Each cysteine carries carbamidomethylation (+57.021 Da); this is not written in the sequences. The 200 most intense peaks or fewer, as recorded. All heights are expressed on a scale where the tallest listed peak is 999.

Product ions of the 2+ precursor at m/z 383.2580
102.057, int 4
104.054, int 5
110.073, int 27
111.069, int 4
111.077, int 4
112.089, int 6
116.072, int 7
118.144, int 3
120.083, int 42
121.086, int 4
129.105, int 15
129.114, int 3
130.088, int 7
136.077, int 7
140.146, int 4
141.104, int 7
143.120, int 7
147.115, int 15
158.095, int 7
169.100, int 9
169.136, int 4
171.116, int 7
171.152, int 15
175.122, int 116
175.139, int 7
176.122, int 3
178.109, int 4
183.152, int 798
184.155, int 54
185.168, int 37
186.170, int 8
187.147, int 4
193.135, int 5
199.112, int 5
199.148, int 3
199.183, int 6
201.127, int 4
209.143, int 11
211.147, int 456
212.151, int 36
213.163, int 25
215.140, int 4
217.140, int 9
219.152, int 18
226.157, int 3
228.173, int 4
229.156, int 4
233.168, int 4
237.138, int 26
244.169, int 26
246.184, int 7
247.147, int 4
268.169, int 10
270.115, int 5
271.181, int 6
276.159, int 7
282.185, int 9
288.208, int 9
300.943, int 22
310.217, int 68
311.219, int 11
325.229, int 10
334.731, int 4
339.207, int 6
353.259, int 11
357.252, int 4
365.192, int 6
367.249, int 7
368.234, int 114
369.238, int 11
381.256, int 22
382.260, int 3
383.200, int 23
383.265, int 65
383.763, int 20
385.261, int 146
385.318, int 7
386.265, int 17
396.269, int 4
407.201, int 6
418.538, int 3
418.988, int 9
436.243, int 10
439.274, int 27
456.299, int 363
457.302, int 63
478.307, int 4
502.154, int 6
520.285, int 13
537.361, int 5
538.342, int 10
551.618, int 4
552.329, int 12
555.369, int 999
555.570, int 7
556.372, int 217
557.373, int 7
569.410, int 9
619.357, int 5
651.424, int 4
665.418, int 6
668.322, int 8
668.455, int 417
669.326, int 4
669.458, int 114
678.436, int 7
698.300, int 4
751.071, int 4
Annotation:
imm(R-17)	112.089
imm(R)	129.114
int AP-28	141.104
int VA-28	143.120
y1-17	158.095
int AP	169.100
int VA	171.116
y1	175.122
a2	183.152
a2 13C	184.155
int LV-28	185.168
int LV-28 13C	186.170
b2-18	193.135
b2	211.147
b2 13C	212.151
int LV	213.163
int VAP	268.169
y2-17	271.181
int API	282.185
y2	288.208
b3	310.217
b3 13C	311.219
y6^2	334.731
a4	353.259
y3-18	367.249
y3-17	368.234
y3-17 13C	369.238
b4	381.256
b4 13C	382.260
y3	385.261
y3 13C	386.265
y4-17	439.274
y4	456.299
y4 13C	457.302
b5	478.307
y5-17	538.342
y5	555.369
y5 13C	556.372
y5 13C2	557.373
y6-17	651.424
y6	668.455
y6 13C	669.458
Match: PLVAPIR - secure, 99%
PTMs: none
Matched intensity: 87%
Backbone bonds with an ion: 6 of 6
From protein: Alpha/beta hydrolase (BTBSAS_10145, A0A1D2K034)
Residues: 271-277
Species: Brochothrix thermosphacta
Precursor neutral mass: 764.501 Da
Order not fixed by the main ion series: none

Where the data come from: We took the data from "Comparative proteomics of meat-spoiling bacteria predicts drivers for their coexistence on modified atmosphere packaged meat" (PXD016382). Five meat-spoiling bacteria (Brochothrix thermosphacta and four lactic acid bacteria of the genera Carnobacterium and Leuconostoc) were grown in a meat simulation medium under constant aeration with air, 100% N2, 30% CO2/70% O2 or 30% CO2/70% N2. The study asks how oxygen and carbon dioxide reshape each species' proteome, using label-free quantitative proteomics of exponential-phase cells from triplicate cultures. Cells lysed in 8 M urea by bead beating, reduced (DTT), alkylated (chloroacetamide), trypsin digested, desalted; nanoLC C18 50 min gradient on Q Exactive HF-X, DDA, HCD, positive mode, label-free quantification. For digestion, trypsin was used. Spectra were recorded on Q Exactive HF-X using HCD fragmentation.